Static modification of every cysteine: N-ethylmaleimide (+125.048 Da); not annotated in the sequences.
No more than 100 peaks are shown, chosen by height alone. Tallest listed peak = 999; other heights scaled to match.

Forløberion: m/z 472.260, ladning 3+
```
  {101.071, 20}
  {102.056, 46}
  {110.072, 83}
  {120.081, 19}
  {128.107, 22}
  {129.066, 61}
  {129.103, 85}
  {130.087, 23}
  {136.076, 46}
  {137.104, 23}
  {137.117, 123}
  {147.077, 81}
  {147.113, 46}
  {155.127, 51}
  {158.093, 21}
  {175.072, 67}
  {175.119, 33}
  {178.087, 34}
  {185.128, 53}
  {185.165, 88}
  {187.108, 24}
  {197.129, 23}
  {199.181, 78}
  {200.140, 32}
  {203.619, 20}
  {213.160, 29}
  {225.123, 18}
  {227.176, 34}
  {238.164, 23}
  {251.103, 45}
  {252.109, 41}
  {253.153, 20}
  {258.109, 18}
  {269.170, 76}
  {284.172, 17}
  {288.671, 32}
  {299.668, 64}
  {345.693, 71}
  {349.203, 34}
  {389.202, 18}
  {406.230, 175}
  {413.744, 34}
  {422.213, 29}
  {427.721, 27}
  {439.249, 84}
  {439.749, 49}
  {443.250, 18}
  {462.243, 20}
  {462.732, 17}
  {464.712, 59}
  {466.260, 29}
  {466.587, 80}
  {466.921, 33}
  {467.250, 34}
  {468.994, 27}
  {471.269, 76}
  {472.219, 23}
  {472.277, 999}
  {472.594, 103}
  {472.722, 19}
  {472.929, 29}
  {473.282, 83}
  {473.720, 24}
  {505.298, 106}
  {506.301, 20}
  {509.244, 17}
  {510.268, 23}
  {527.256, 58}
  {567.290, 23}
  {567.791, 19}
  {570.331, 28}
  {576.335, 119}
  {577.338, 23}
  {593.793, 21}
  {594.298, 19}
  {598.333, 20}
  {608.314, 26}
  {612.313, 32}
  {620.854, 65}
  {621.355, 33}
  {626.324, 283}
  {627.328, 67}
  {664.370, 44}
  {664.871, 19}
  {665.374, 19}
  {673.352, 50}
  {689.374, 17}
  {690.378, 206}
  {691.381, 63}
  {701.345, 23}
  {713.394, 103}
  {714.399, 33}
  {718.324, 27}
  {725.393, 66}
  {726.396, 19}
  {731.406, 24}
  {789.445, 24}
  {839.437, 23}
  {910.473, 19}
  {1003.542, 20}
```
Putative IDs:
- SSTK[Label:13C(6)15N(2)]DVVNAVHNK[Label:13C(6)15N(2)] | 99%
Modifications: a heavy SILAC label on K4 and a heavy SILAC label on K13 | Formula: C46[13C]12H99N15[15N]4O21 | Explained intensity: 45% | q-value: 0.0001 | Observed mass: 1413.758 Da | Residues whose order the peaks leave open: none
Assigned peaks:
- 110.072: immonium H
- 137.117: y1-H2O
- 147.077: a2
- 155.127: y1
- 175.072: b2
- 203.619: y3 2+
- 238.164: int(TK[Label:13C(6)15N(2)])
- 252.109: int(HN)
- 253.153: y4 2+
- 258.109: b3-H2O
- 269.170: y2
- 288.671: y5 2+
- 345.693: y6 2+
- 389.202: y3-NH3
- 406.230: y3
- 422.213: int(NAVH)
- 443.250: y12 3+
- 466.260: prec-H2O 3+
- 466.587: prec-NH3 3+
- 466.921: prec-NH3 3+ iso1
- 505.298: y4
- 506.301: y4 iso1
- 509.244: b5-H2O
- 527.256: b5
- 570.331: y10 2+
- 576.335: y5
- 577.338: y5 iso1
- 598.333: a6
- 608.314: b6-H2O
- 620.854: y11 2+
- 621.355: y11 2+ iso1
- 626.324: b6
- 627.328: b6 iso1
- 664.370: y12 2+
- 664.871: y12 2+ iso1
- 665.374: y12 2+ iso2
- 673.352: y6-NH3
- 690.378: y6
- 691.381: y6 iso1
- 725.393: b7
- 726.396: b7 iso1
- 789.445: y7
- 839.437: b8
- 910.473: b9
- 1003.542: y9

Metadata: Source organism: Drosophila melanogaster. The study asks how the E3 ubiquitin ligase Hakai contributes to the m6A mRNA methyltransferase complex in Drosophila S2R+ cells. Proteome analyses compared Hakai-depleted cells with lacZ dsRNA control cells using SILAC forward and reverse label swaps, and label-free proteomes were acquired for control knockdowns. Sample details: strain: S2R+; material: cells; silac mix: Hakai knockdown (heavy) vs lacZ control knockdown (light), forward. Digestion: trypsin. Acquisition details: instrument Q Exactive Plus, fragmentation HCD.